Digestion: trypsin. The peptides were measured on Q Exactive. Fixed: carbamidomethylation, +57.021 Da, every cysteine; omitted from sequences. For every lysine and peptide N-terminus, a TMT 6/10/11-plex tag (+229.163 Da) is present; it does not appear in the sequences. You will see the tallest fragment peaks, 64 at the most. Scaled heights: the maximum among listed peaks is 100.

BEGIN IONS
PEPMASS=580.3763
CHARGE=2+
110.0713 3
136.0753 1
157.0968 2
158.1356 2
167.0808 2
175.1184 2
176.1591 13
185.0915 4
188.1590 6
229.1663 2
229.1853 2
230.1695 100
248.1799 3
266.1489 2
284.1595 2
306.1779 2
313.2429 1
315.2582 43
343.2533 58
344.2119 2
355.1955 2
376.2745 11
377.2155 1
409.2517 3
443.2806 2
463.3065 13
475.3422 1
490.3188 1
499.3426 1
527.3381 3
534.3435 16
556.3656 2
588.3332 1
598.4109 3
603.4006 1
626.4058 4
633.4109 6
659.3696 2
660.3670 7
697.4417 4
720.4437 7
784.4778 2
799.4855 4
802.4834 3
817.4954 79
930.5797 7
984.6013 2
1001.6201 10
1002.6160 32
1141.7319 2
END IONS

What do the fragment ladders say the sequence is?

Precursor m/z = 580.3763, charge = 2+, neutral mass = 1158.738 Da.

y ladder from the C-terminus, baseline water + proton = 19.018:
y1 376.2745: +357.2567 = K(+229.16)
y2 463.3065: +87.0320 = S
y3 534.3435: +71.0370 = A
y4 633.4109: +99.0674 = V
y5 720.4437: +87.0328 = S
y6 817.4954: +97.0517 = P
Last y ion to MH+: 342.25 = L/I with the terminal +229.16

b series | from N-terminus | start H+ (1.007):
b1 343.2533: +342.2460 = L/I with the terminal +229.16
b3 527.3381: +184.0848 = a gap, perhaps P + S
b4 626.4058: +99.0677 = V
b5 697.4417: +71.0359 = A
b6 784.4778: +87.0361 = S
Subtracting water and the last b ion from MH+: 357.26 = K(+229.16)

Matched peptide: LPSVASK. Calculated mass: 1158.738 Da. Note that the steps do not separate L from I.

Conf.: 99%
Ion assignments:
- 376.2745: y1
- 463.3065: y2
- 534.3435: y3
- 633.4109: y4
- 720.4437: y5
- 817.4954: y6
- 409.2517: y6^2
- 343.2533: b1
- 527.3381: b3
- 626.4058: b4
- 697.4417: b5
- 784.4778: b6
- 799.4855: y6-H2O
- 315.2582: a1
- 499.3426: a3
- 598.4109: a4
- 157.0968: int. PS-CO
- 167.0808: int. PS-H2O
- 185.0915: int. PS
- 266.1489: int. PSV-H2O
- 284.1595: int. PSV
- 355.1955: int. PSVA
- 230.1695: tag ion